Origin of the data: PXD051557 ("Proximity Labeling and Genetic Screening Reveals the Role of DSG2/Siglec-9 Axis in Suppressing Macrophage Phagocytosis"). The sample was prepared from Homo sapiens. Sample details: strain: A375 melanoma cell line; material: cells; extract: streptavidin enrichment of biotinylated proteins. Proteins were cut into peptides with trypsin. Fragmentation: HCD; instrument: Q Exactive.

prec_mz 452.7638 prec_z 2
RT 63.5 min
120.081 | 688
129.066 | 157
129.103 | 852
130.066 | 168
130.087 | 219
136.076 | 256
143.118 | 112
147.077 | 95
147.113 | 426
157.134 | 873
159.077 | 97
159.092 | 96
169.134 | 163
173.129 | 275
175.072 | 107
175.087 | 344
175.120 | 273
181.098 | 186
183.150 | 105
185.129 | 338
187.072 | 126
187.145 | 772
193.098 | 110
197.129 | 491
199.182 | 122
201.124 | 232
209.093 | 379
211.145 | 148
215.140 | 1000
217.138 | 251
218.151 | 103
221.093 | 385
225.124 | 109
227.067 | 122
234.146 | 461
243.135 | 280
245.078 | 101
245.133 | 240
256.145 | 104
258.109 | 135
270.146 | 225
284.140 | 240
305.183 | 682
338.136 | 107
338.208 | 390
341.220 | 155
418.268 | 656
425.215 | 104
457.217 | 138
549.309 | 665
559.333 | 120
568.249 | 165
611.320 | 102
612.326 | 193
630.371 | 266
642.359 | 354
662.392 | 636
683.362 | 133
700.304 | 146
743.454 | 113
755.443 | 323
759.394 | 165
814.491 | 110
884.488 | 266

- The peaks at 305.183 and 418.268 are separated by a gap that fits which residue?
  The residue matching the gap of 113.085 is leucine or isoleucine (L/I), residue mass 113.084.

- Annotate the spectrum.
  y1 +K 147.113; y2 +S 234.146; y3 +A 305.183; y4 +I 418.268; y5 +M 549.309; y6 +L 662.392; b2 +EI 243.135; y1-H2O 129.103; y1-NH3 130.087; y4-NH3 2+ 201.124; b2-H2O 225.124; b3-H2O 338.208; a2 215.140

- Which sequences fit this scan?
  - EILMIASK, very high

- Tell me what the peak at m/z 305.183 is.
  m/z 305.183 is due to y3, that is, the last 3 residues (ASK), charge 1+.